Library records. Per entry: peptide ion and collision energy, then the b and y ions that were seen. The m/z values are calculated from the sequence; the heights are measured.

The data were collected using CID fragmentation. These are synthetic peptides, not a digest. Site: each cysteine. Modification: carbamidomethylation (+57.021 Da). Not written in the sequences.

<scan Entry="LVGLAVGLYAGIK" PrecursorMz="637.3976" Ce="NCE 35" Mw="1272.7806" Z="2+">
<mass_to_charge>213.160 260.197 270.181 317.218 361.216 383.265 388.255 446.269 454.302 502.811 531.321 551.319 553.371 580.856 610.392 664.403 721.424 723.476 820.493 886.540 891.530 957.577 1004.614 1014.598 1061.635 1127.682 1160.704</mass_to_charge>
<abundance>8 1 11 7 1 14 10 1 28 1 7 20 55 4 10 16 100 12 57 6 70 8 6 3 59 16 1</abundance>
<label>"b2" "y2" "b3" "y3" "y7^2" "b4" "y4" "y9^2" "b5" "y10^2" "y11^2" "y5" "b6" "y12^2" "b7" "y6" "y7" "b8" "y8" "b9" "y9" "b10" "y10" "b11" "y11" "b12" "y12"</label>
</scan>

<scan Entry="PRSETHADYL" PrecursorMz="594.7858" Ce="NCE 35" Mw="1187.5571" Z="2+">
<mass_to_charge>254.161 286.145 295.165 341.193 354.675 360.172 390.193 410.192 424.693 447.707 468.209 470.236 481.229 529.239 546.259 571.283 618.288 708.342 719.336 779.379 848.378 894.406 935.411 1057.470</mass_to_charge>
<abundance>2 1 8 4 7 1 10 1 1 100 1 6 2 81 1 7 3 13 3 11 1 13 1 1</abundance>
<label>"b2" "b5^2" "y2" "b3" "b6^2" "y6^2" "b7^2" "y3" "y7^2" "b8^2" "y8^2" "b4" "y4" "b9^2" "y9^2" "b5" "y5" "b6" "y6" "b7" "y7" "b8" "y8" "b9"</label>
</scan>

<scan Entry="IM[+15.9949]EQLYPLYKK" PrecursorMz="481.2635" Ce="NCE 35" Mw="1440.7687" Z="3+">
<mass_to_charge>147.113 219.639 261.127 275.208 276.181 324.708 390.169 406.239 438.271 462.781 518.228 526.811 551.355 591.332 631.312 648.339 648.408 664.850 794.375 811.471 891.428 924.555 1004.512 1052.614 1167.575</mass_to_charge>
<abundance>1 1 3 1 1 39 2 5 7 2 13 1 5 23 76 100 100 20 13 3 1 1 1 1 1</abundance>
<label>"y1" "y3^2" "b2" "y2" "y4^2" "y5^2" "b3" "y6^2" "y3" "y7^2" "b4" "y8^2" "y4" "y9^2" "b5" "b10^2" "y5" "y10^2" "b6" "y6" "b7" "y7" "b8" "y8" "b9"</label>
</scan>

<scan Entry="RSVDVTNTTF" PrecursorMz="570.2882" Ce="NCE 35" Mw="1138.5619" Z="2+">
<mass_to_charge>166.086 244.140 267.134 279.156 329.680 343.209 368.182 386.701 437.225 458.236 482.225 487.749 557.304 583.272 658.352 682.341 772.395 797.368 873.442 896.436 974.490</mass_to_charge>
<abundance>10 1 31 1 1 5 9 1 16 6 10 100 42 22 18 2 20 4 53 1 51</abundance>
<label>"y1" "b2" "y2" "b5^2" "b6^2" "b3" "y3" "b7^2" "b8^2" "b4" "y4" "b9^2" "b5" "y5" "b6" "y6" "b7" "y7" "b8" "y8" "b9"</label>
</scan>

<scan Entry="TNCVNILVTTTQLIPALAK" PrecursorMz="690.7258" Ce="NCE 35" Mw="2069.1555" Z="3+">
<mass_to_charge>201.639 216.098 218.150 331.234 402.271 427.279 475.197 477.803 499.324 528.327 578.850 589.240 612.408 628.385 684.927 702.324 725.492 741.469 798.490 815.408 848.024 853.551 914.476 928.040 954.598 985.061 1015.524 1055.646 1156.694 1217.620 1255.762 1345.678 1368.846 1458.762 1571.846</mass_to_charge>
<abundance>1 1 2 4 1 6 6 12 100 8 21 7 81 4 3 25 37 3 9 8 3 24 32 8 13 4 2 4 4 1 2 2 1 1 3</abundance>
<label>"y4^2" "b2" "y2" "y3" "y4" "y8^2" "b4" "y9^2" "y5" "y10^2" "y11^2" "b5" "y6" "y12^2" "y13^2" "b6" "y7" "y14^2" "y15^2" "b7" "y16^2" "y8" "b8" "y17^2" "y9" "y18^2" "b9" "y10" "y11" "b11" "y12" "b12" "y13" "b13" "b14"</label>
</scan>

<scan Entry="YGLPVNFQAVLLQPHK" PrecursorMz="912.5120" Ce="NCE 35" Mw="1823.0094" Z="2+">
<mass_to_charge>284.172 334.176 381.224 431.229 453.282 509.283 517.311 530.297 590.846 622.367 644.340 647.867 697.401 735.451 791.409 802.470 830.980 834.520 905.557 919.467 990.504 1033.615 1089.573 1180.684 1202.657 1294.727 1315.741 1393.795 1443.799 1490.848 1540.852 1603.932 1660.953 1677.911</mass_to_charge>
<abundance>6 2 80 3 1 27 1 9 1 44 6 17 2 100 14 47 11 51 17 3 8 67 24 57 22 63 28 10 46 34 1 1 1 2</abundance>
<label>"y2" "b3" "y3" "b4" "y8^2" "y4" "y9^2" "b5" "y10^2" "y5" "b6" "y11^2" "y12^2" "y6" "b7" "y14^2" "y15^2" "y7" "y8" "b8" "b9" "y9" "b10" "y10" "b11" "y11" "b12" "y12" "b13" "y13" "b14" "y14" "y15" "b15"</label>
</scan>

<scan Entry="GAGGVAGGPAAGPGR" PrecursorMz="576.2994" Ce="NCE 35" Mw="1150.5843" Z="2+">
<mass_to_charge>175.119 186.087 232.140 243.109 313.174 329.193 342.177 370.196 386.215 405.714 413.214 455.249 457.252 470.236 483.759 512.270 527.257 528.289 547.789 625.342 682.363 695.347 739.385 766.384 810.422 823.406 909.490 920.458 966.512 977.480 1023.533</mass_to_charge>
<abundance>1 1 1 4 1 7 29 1 36 2 26 4 10 10 4 16 11 4 1 29 29 7 84 22 100 5 3 1 1 2 1</abundance>
<label>"y1" "b3" "y2" "b4" "y7^2" "y3" "b5" "y9^2" "y4" "y10^2" "b6" "y11^2" "y5" "b7" "y12^2" "y13^2" "b8" "y6" "y14^2" "y7" "y8" "b10" "y9" "b11" "y10" "b12" "y11" "b13" "y12" "b14" "y13"</label>
</scan>

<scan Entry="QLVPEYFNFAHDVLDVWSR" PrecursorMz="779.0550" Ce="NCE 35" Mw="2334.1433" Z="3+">
<mass_to_charge>242.150 262.151 341.218 388.208 437.743 438.271 448.230 495.256 547.299 563.786 567.314 599.304 662.326 672.838 673.830 729.860 730.377 731.344 775.410 803.394 837.420 874.478 877.445 884.926 894.933 944.467 949.447 989.505 991.488 997.973 1037.507 1047.508 1081.023 1104.050 1126.564 1138.557 1197.601 1209.594 1344.670 1346.653 1768.844 1897.887</mass_to_charge>
<abundance>1 1 4 1 1 1 1 1 7 2 1 1 2 1 1 1 1 1 1 5 1 2 1 6 1 1 2 3 1 100 1 21 1 1 1 1 1 1 1 1 1 1</abundance>
<label>"b2" "y2" "b3" "y6^2" "y7^2" "b4" "y3" "y8^2" "y4" "y9^2" "b5" "y10^2" "y5" "y11^2" "b11^2" "y12^2" "b6" "b12^2" "y6" "y13^2" "b14^2" "y7" "b7" "y14^2" "b15^2" "b16^2" "y15^2" "y8" "b8" "y16^2" "b17^2" "y17^2" "b18^2" "y18^2" "y9" "b9" "y10" "b10" "y11" "b11" "y14" "y15"</label>
</scan>

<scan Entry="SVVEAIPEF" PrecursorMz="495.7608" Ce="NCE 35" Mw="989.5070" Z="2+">
<mass_to_charge>166.086 187.108 286.176 295.129 392.182 486.256 505.266 576.303 599.340 696.393 705.345 804.414 825.435 903.482</mass_to_charge>
<abundance>39 1 1 1 1 44 21 1 1 18 1 1 100 1</abundance>
<label>"y1" "b2" "b3" "y2" "y3" "b5" "y4" "y5" "b6" "b7" "y6" "y7" "b8" "y8"</label>
</scan>